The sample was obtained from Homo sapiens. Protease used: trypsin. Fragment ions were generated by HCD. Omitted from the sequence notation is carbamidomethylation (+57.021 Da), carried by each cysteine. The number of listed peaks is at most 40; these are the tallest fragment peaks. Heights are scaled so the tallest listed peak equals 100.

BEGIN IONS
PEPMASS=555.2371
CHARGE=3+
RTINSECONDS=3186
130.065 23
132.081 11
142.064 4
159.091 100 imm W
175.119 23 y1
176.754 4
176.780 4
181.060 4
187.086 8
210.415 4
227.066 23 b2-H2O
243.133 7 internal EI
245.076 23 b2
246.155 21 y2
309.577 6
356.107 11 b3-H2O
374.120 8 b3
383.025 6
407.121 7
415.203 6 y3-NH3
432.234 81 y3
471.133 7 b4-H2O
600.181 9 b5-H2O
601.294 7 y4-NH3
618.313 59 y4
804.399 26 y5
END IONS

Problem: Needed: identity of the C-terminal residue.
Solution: The residue is arginine (R).

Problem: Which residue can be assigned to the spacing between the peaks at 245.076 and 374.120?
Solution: The gap is 129.044, which matches glutamate (E), residue mass 129.043.

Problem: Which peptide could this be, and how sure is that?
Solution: {"EDEDEIEWWWAR": "99%"}

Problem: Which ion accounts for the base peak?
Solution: m/z 159.091 = imm W; the immonium ion of tryptophan.